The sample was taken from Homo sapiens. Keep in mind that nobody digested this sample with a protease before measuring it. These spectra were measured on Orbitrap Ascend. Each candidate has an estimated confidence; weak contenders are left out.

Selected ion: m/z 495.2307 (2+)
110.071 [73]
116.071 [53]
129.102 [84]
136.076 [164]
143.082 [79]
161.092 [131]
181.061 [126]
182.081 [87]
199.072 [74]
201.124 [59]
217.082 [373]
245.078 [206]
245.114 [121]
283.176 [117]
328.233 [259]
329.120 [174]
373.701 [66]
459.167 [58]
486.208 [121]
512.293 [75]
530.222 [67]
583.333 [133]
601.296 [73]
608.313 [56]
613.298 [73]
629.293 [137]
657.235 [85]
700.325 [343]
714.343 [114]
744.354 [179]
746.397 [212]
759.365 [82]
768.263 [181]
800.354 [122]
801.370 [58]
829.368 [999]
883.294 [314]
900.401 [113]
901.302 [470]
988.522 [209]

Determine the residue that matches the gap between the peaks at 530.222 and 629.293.
A gap of 99.071 fits valine (V), residue mass 99.068.

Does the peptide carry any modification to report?
No, none.

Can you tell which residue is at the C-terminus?
It is alanine (A).

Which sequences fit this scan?
1. DEREVAEAA (confident)

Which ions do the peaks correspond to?
161.092 = y2; 245.078 = b2; 530.222 = b4; 629.293 = b5; 700.325 = b6; 829.368 = b7; 900.401 = b8; 143.082 = y2-H2O; 217.082 = a2; 601.296 = a5; 801.370 = a7

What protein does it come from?
Synaptic vesicle membrane protein VAT-1 homolog (VAT1, Q99536), residues 3 to 11.

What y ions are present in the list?
y2.